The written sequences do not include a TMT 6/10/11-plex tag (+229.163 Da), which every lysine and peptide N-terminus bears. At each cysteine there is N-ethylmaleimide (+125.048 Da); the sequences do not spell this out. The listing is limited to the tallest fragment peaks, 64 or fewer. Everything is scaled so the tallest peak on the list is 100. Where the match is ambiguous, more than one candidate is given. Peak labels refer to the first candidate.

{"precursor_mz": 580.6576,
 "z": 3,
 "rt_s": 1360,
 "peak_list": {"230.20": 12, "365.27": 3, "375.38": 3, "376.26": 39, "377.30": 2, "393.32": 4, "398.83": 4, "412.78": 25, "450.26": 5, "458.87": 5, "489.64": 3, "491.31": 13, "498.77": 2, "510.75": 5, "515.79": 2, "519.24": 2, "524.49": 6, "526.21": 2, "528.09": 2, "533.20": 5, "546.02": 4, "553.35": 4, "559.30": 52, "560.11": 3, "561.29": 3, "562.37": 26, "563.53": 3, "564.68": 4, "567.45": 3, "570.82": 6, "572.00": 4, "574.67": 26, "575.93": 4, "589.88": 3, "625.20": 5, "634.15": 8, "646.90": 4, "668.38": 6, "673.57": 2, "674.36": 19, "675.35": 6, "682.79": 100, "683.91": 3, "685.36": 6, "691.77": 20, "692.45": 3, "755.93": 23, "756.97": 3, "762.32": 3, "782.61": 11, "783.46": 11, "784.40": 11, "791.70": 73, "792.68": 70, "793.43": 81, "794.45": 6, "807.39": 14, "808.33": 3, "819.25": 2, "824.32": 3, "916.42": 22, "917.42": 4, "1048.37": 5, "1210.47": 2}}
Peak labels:
  376.26 y1 +K
  491.31 y2 +D
  562.37 y3 +A
  916.42 y7
  458.87 y7 2+
  393.32 b1 +Y
  450.26 b2 +G
  668.38 b4 +MS
  412.78 b5 2+ +R
  533.20 b8 2+ +PGS
  589.88 b9 2+ +I
  682.79 b11 2+ +AD
  807.39 b5-NH3
  365.27 a1
  553.35 a3
  574.67 precursor-H2O 3+
  377.30 y1 isotope
  563.53 y3 isotope
  808.33 b5-NH3 isotope
  917.42 y7 isotope
ID: YGMSRPGSIADK
Estimated confidence: 99%
Modifications: only the fixed ones
Molecular formula: C70[13C]8H128N18[15N]2O22S
Bond coverage: 8 of 11
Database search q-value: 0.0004
Species: Mus musculus

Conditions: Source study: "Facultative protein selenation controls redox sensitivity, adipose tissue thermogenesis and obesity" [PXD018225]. Taxon: Mus musculus. The enzyme used for digestion was trypsin. The spectra come from LTQ Orbitrap Velos, and fragmentation was by CID. Expect fragment mass errors of up to 0.5 m/z.